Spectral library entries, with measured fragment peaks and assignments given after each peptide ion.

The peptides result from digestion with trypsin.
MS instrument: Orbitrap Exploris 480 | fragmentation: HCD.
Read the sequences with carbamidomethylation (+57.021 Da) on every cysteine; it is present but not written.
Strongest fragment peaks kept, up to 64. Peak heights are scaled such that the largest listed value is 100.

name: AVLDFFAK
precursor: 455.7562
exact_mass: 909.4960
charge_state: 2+
mz_values: [110.071, 120.081, 128.082, 129.102, 130.086, 136.076, 141.102, 143.118, 147.113, 157.134, 171.076, 171.088, 171.113, 173.128, 175.119, 183.113, 185.165, 199.181, 200.139, 201.124, 209.129, 213.160, 215.139, 218.150, 219.080, 219.113, 227.139, 229.119, 235.108, 253.094, 255.135, 263.103, 267.150, 288.203, 294.181, 295.145, 310.176, 358.207, 364.185, 365.150, 365.218, 366.181, 376.187, 402.203, 410.171, 447.224, 448.262, 481.208, 495.260, 512.286, 523.255, 538.347, 562.263, 566.294, 594.291, 621.383, 627.314, 657.360, 722.383, 740.398, 839.468]
intensity_values: [4, 29, 1, 10, 6, 3, 1, 100, 12, 2, 5, 1, 23, 2, 2, 1, 5, 1, 4, 3, 1, 2, 2, 18, 4, 1, 3, 8, 2, 1, 1, 7, 7, 1, 3, 6, 1, 2, 1, 1, 14, 2, 19, 1, 8, 2, 1, 4, 5, 21, 3, 1, 2, 2, 2, 1, 21, 4, 1, 41, 2]
ann: [null, "immonium F", null, "y1-H2O", "y1-NH3", null, null, "a2", "y1", null, null, null, "b2", null, null, null, "int(VL-CO)", null, "y2-H2O", "y2-NH3", null, "int(VL)", null, "y2", null, "int(FA)", null, "int(LD)", "int(DF-CO)", null, null, "int(DF)", "int(FF-CO)", null, null, "int(FF)", null, null, null, null, "y3", "int(FFA)", "int(LDF)", null, "int(DFF)", null, null, "int(DFFA)", "y4-NH3", "y4", "int(LDFF)", null, null, null, null, null, "y5", null, "y6-H2O", "y6", "y7"]
Estimated confidence: 99%

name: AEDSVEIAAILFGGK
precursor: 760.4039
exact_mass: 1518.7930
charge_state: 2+
mz_values: [110.071, 120.081, 129.102, 136.076, 147.113, 155.081, 157.133, 159.091, 173.092, 175.119, 182.129, 183.113, 183.149, 185.129, 187.108, 200.139, 201.087, 201.124, 203.067, 215.140, 228.135, 229.119, 233.129, 242.150, 256.166, 261.124, 261.157, 267.146, 284.124, 285.156, 314.099, 316.114, 338.219, 339.201, 366.214, 369.250, 374.207, 385.135, 403.146, 408.224, 456.209, 473.277, 474.279, 484.205, 521.308, 542.330, 560.320, 561.323, 573.348, 590.857, 634.394, 705.430, 766.419, 776.466, 829.478, 889.551, 1018.593, 1083.655, 1117.658, 1132.660, 1133.663, 1134.665, 1180.710, 1319.728]
intensity_values: [19, 57, 100, 41, 26, 18, 21, 22, 56, 24, 14, 29, 17, 20, 15, 52, 74, 20, 17, 19, 33, 20, 14, 29, 14, 16, 59, 19, 27, 41, 17, 37, 17, 28, 18, 14, 23, 44, 28, 69, 15, 17, 22, 16, 62, 16, 15, 27, 18, 67, 27, 50, 15, 80, 18, 50, 98, 18, 18, 16, 47, 56, 47, 15]
ann: [null, "immonium F", "y1-H2O", null, "y1", null, "int(IA-CO)", null, "a2", null, null, null, null, "int(IA)", "y2-NH3", null, "b2", "int(VE-CO)", "int(DS)", null, null, "int(VE)", null, null, "int(IAA)", null, "y3", null, null, null, null, "b3", null, null, null, "int(IAAI)", null, "b4-H2O", "b4", "y4", null, null, null, "b5-H2O", "y5", null, null, null, null, null, "y6", "y7", null, "y8", null, "y9", "y10", null, "y11", null, null, null, null, "y13"]
Estimated confidence: 99%

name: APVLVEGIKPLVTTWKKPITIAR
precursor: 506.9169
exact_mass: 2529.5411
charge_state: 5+
mz_values: [120.081, 129.102, 136.076, 141.102, 159.092, 169.097, 169.134, 173.128, 175.119, 183.149, 185.165, 197.128, 201.123, 211.144, 213.160, 215.140, 233.165, 246.156, 261.160, 310.212, 359.241, 385.220, 399.764, 409.281, 460.288, 482.272, 485.705, 492.709, 492.908, 493.110, 523.833, 542.336, 548.286, 550.287, 556.850, 573.370, 595.349, 607.374, 617.326, 641.406, 657.899, 666.347, 670.424, 677.329, 678.332, 678.748, 679.330, 684.420, 684.751, 697.404, 700.306, 707.432, 707.934, 708.430, 717.441, 724.400, 725.401, 755.471, 792.412, 798.520, 805.386, 812.501, 813.383, 926.617]
intensity_values: [27, 100, 16, 27, 20, 23, 40, 48, 31, 35, 49, 31, 33, 20, 35, 9, 12, 11, 10, 20, 19, 21, 14, 9, 41, 13, 11, 12, 29, 14, 9, 13, 15, 19, 17, 10, 16, 14, 10, 12, 25, 12, 89, 11, 16, 14, 27, 14, 33, 10, 12, 9, 9, 14, 27, 18, 32, 18, 13, 27, 45, 40, 23, 11]
ann: [null, null, null, "a2", "immonium W", "b2", null, null, "y1", null, null, null, null, null, null, null, null, "y2", null, "int(PVL)", "y3", null, "y7^2+", "int(PVLV)", "y4", null, null, "y22^5+", "y22^5+ isotope", "y22^5+ 2nd isotope", null, null, null, null, "y9^2+", "y5", "int(PVLVEG)", "y10^2+", null, "y17^3+", "y11^2+", null, "y6", null, null, null, null, "y18^3+", "y18^3+ isotope", null, null, "y12^2+", "y12^2+ isotope", "y12^2+ 2nd isotope", "y19^3+", null, null, null, null, "y7", null, "y14^2+", null, "y8"]
Estimated confidence: 99%

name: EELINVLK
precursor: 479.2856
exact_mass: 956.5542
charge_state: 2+
mz_values: [110.071, 120.081, 129.066, 129.102, 130.050, 130.086, 136.076, 147.113, 159.092, 159.113, 166.086, 167.081, 168.066, 175.119, 185.165, 186.124, 187.071, 187.108, 195.077, 197.128, 199.180, 213.087, 213.160, 214.119, 215.139, 227.176, 228.135, 231.098, 241.082, 242.186, 249.123, 259.093, 260.197, 267.134, 294.181, 314.207, 326.171, 327.203, 341.218, 354.166, 355.198, 359.266, 412.291, 439.255, 440.287, 455.262, 456.282, 467.250, 472.288, 473.308, 473.352, 484.276, 553.371, 581.292, 585.372, 586.392, 597.359, 672.404, 680.361, 699.476, 713.386, 771.471, 828.516, 858.501]
intensity_values: [10, 18, 10, 34, 5, 24, 9, 50, 5, 9, 8, 11, 3, 7, 20, 16, 3, 10, 22, 7, 27, 25, 11, 31, 12, 10, 26, 38, 29, 6, 4, 23, 49, 21, 16, 3, 5, 40, 25, 16, 4, 17, 10, 10, 20, 4, 14, 6, 17, 100, 4, 3, 3, 3, 4, 76, 5, 19, 6, 53, 7, 10, 3, 10]
ann: [null, null, null, "y1-H2O", null, "y1-NH3", null, "y1", null, null, null, null, null, null, "int(VL-CO)", "int(NV-CO)", null, null, null, null, "int(LI-CO)", null, "int(VL)", "int(NV)", null, "int(LI)", "int(IN)", "a2", "b2-H2O", "y2-H2O", null, "b2", "y2", null, null, null, null, "int(INV)", "int(LIN)", "b3-H2O", null, "y3", null, null, "int(LINV)", null, "y4-NH3", "b4-H2O", null, "y4", null, null, null, "b5-H2O", null, "y5", null, null, "b6-H2O", "y6", null, null, "y7", null]
Estimated confidence: 99%